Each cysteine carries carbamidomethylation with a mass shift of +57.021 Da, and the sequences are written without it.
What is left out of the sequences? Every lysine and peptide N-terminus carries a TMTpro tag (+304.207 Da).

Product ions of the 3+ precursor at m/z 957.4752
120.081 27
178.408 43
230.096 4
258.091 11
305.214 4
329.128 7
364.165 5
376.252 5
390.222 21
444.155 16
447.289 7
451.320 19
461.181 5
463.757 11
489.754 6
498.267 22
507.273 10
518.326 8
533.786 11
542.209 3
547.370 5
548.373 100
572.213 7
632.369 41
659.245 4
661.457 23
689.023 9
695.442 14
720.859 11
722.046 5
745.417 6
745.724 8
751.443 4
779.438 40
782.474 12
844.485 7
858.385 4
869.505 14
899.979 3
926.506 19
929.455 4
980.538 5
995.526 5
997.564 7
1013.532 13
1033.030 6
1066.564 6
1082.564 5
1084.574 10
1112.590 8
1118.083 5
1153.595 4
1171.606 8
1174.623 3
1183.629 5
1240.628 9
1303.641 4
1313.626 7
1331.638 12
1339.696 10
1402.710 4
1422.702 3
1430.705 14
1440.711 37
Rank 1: AAANFFSASCVPCADQSSFPK
Probability correct: 99%
Alternatives: none
Mods: only the fixed ones
Calculated monoisotopic mass: 2869.4024 Da
Precursor error: +0.5 ppm
Intensity explained: 68%
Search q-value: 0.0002
Species: Bos taurus
Fragment annotation: 120.081 Imm-F, 230.096 int. PC-CO, 258.091 int. PC, 305.214 cleaved tag, 329.128 int. PCA, 376.252 b1, 444.155 int. PCAD, 447.289 b2, 451.320 y1, 518.326 b3, 548.373 y2, 572.213 int. PCADQ, 632.369 b4, 659.245 int. PCADQS, 695.442 y3, 720.859 y10²⁺, 751.443 a5, 779.438 b5, 782.474 y4, 869.505 y5, 926.506 b6, 980.538 y6-NH3, 995.526 b7-H2O, 997.564 y6, 1013.532 b7, 1066.564 b8-H2O, 1084.574 b8, 1112.590 y7, 1153.595 b9-H2O, 1171.606 b9, 1183.629 y8, 1303.641 a10, 1313.626 b10-H2O, 1331.638 b10, 1402.710 a11, 1422.702 y10-H2O, 1430.705 b11, 1440.711 y10

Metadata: The biological material was derived from Homo sapiens. The sample: strain: HCT116; material: cell lysate; extract: soluble fraction after 48-58 °C heat gradient; multiplexed treatments: water control, O-acetyl-ADP-ribose, ADP-ribose, nicotinamide, NAD, AMP (1 mM each). The peptides result from digestion with trypsin. Data were collected with HCD fragmentation on Orbitrap Fusion Lumos.